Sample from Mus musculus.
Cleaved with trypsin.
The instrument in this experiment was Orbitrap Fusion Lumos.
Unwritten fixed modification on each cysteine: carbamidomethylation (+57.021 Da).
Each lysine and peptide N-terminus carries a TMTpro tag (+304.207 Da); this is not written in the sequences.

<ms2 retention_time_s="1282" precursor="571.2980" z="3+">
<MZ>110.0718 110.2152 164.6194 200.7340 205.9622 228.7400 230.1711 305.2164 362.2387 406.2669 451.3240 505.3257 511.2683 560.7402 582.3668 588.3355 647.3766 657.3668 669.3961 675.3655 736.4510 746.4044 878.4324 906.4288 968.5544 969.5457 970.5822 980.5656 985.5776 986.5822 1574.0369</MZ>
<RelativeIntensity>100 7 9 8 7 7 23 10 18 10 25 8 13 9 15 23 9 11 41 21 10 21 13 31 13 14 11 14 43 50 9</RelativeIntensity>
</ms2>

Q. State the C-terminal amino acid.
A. Lysine, written K.

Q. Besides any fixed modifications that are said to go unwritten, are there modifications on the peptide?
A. No modification to report.

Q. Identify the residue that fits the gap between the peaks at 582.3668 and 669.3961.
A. The gap amounts to 87.0293; the matching residue is serine (S) at residue mass 87.0320.

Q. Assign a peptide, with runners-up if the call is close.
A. GPESACHSMK (0.99)

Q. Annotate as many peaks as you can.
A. 110.0718: H immonium, 305.2164: intact tag, 362.2387: b1, 451.3240: y1, 582.3668: y2, 588.3355: b3, 647.3766: a4, 669.3961: y3, 675.3655: b4, 746.4044: b5, 906.4288: b6